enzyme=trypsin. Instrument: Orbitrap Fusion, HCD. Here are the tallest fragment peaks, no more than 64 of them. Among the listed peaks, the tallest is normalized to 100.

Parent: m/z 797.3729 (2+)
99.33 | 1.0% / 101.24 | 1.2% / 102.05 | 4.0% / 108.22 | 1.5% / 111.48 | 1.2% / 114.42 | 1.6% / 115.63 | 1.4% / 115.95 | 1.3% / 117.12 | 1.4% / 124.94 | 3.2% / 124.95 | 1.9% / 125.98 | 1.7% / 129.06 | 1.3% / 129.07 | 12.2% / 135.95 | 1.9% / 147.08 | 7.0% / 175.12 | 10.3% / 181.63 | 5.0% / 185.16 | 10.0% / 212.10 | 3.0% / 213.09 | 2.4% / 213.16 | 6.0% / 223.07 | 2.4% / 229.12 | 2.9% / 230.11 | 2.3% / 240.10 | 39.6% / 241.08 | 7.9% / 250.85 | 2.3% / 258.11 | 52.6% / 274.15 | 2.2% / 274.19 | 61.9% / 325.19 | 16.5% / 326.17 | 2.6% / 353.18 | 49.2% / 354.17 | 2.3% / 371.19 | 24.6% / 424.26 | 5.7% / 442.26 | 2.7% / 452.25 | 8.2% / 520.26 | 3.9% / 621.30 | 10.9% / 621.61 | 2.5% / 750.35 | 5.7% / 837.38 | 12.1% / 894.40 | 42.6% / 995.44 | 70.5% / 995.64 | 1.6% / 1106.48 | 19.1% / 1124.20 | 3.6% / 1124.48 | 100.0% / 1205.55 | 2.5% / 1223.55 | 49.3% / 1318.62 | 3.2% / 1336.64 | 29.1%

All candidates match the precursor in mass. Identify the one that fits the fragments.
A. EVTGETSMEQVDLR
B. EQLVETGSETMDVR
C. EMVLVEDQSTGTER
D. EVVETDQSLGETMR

B

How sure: 99%
What each peak is:
ion	m/z
y1+	175.12
y2+	274.19
y4+	520.26
y5+	621.30
y6+	750.35
y7+	837.38
y8+	894.40
y9+	995.44
y10+	1124.48
y11+	1223.55
y12+	1336.64
b2+	258.11
b3+	371.19
y10-H2O+	1106.48
y12-H2O+	1318.62
b2-H2O+	240.10
b2-NH3+	241.08
b3-H2O+	353.18
b3-NH3+	354.17
b4-H2O+	452.25
a1+	102.05
a2+	230.11
int. LV-CO	185.16
int. LV	213.16
int. VE	229.12